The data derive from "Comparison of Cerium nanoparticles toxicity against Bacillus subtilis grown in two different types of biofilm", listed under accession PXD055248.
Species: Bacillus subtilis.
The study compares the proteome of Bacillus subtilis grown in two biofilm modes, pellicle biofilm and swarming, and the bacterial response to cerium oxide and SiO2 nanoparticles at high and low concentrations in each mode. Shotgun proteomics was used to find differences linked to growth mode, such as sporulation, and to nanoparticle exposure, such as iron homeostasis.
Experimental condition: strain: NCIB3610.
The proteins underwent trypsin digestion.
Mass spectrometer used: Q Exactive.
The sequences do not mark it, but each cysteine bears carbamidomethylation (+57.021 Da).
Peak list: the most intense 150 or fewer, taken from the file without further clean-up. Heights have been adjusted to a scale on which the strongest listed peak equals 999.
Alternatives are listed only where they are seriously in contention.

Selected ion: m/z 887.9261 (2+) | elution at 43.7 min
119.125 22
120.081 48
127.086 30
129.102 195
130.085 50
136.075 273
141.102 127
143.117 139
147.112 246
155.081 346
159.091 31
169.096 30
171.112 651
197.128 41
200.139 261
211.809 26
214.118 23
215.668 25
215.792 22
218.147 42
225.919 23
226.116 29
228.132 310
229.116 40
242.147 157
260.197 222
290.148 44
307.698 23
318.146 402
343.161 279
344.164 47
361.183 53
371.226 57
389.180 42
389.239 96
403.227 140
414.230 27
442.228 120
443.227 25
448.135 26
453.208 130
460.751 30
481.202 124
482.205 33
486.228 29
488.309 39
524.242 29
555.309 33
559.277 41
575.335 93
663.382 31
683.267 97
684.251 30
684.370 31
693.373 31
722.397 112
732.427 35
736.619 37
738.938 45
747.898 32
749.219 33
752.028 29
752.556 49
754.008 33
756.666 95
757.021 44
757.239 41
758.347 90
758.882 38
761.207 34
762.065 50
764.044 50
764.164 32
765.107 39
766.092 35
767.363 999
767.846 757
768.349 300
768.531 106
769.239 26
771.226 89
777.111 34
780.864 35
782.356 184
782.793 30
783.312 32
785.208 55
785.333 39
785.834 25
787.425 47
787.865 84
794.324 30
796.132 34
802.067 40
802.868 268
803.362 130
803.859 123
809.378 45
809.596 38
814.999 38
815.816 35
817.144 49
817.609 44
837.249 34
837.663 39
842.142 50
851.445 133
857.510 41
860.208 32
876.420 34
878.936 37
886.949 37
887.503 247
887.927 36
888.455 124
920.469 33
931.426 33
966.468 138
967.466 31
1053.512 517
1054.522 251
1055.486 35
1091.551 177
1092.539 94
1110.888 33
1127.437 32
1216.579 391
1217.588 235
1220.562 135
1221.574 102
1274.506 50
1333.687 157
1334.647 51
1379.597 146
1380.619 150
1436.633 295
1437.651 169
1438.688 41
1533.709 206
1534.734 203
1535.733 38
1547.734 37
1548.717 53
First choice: VAAPGYYSDEFSVELK
How sure: 0.90
Mods: none
Protein match: Bacillopeptidase F (bpr, P16397)
Organism: Bacillus subtilis
Order not fixed by the main ion series: V1-A2, G5-Y6
Peaks accounted for: 147.112 y1 | 260.197 y2 | 389.239 y3 | 488.309 y4 | 575.335 y5 | 722.397 y6 | 851.445 y7 | 966.468 y8 | 1053.512 y9 | 1216.579 y10 | 1436.633 y12 | 1533.709 y13 | 767.363 y13++ | 802.868 y14++ | 171.112 b2 | 242.147 b3 | 559.277 b6 | 809.378 b8 | 129.102 y1-H2O | 130.085 y1-NH3 | 371.226 y3-H2O | 758.347 y13-H2O++ | 143.117 a2 | 878.936 p-H2O++ | 887.927 p++ | 127.086 int. PG-CO | 141.102 int. AP-CO | 155.081 int. PG | 169.096 int. AP | 226.116 int. APG | 229.116 int. VE | 318.146 int. PGY | 389.180 int. APGY | 481.202 int. PGYY | 683.267 int. PGYYSD | 120.081 imm. F | 136.075 imm. Y | 482.205 int. PGYY 13C | 967.466 y8 13C | 1054.522 y9 13C | 1217.588 y10 13C